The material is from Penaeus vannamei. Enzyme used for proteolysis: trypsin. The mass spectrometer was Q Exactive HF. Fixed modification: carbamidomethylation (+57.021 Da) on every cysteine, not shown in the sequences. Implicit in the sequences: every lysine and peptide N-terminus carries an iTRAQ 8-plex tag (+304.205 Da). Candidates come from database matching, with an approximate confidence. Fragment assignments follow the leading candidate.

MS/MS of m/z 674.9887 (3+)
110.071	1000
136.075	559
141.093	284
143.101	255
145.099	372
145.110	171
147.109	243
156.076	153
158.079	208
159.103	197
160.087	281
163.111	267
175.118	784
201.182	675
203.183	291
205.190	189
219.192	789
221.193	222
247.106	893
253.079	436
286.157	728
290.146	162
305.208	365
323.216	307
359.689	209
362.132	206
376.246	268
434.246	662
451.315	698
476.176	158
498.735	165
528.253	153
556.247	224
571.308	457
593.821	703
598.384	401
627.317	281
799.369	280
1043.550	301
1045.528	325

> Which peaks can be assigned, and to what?
110.071 [Imm-H]; 136.075 [Imm-Y]; 175.118 [y1]; 286.157 [b2(2+)]; 290.146 [y2]; 305.208 [cleaved tag]; 359.689 [b3(2+)]; 434.246 [b1]; 498.735 [b5(2+)]; 528.253 [y4]; 556.247 [b6(2+)]; 571.308 [b2]; 627.317 [y5]; 799.369 [y7]

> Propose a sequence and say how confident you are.
1. EHFYDDLGDVHTDR (confidence 99%)

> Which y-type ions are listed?
y1, y2, y4, y5 and y7.

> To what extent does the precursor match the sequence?
With a calculated m/z of 674.9868, the error comes to +2.8 ppm.

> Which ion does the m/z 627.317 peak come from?
At m/z 627.317: y5, corresponding to the last 5 residues (VHTDR), charge 1+.